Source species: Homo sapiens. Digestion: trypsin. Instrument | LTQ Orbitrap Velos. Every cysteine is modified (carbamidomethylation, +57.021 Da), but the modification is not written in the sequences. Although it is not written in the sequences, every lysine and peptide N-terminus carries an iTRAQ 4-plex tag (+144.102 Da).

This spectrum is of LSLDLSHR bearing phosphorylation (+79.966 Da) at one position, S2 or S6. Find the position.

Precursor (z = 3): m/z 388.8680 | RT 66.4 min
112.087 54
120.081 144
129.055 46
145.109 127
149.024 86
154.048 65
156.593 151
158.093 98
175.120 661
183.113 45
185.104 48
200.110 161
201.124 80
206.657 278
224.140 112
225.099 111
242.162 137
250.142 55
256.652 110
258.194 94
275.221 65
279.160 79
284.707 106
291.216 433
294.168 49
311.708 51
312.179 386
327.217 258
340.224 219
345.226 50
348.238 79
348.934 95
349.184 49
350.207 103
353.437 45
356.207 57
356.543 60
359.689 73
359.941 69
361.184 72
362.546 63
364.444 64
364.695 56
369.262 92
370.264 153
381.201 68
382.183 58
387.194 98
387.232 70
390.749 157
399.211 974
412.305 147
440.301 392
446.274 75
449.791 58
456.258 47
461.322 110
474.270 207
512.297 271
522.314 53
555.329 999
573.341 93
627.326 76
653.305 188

It is S2, and not S6, that fits y3 at 399.211, y4 at 512.297 and b4 at 653.305. The modified site is S2, giving LS(ph)LDLSHR.

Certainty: 99%
Matched peaks: [(112.087, "Imm-R-17"), (145.109, "intact tag"), (156.593, "y2^2+"), (158.093, "y1-17"), (175.120, "y1"), (183.113, "internal-LS-18"), (200.110, "y3^2+"), (201.124, "internal-LS"), (225.099, "internal-SH"), (256.652, "y4^2+"), (258.194, "b1"), (294.168, "y2-18"), (312.179, "y2"), (327.217, "b2-98"), (356.207, "precursor-98^3+"), (356.543, "precursor-98^3+ iso1"), (381.201, "y3-18"), (382.183, "y3-17"), (399.211, "y3"), (440.301, "b3-98"), (512.297, "y4"), (555.329, "b4-98"), (627.326, "y5"), (653.305, "b4")]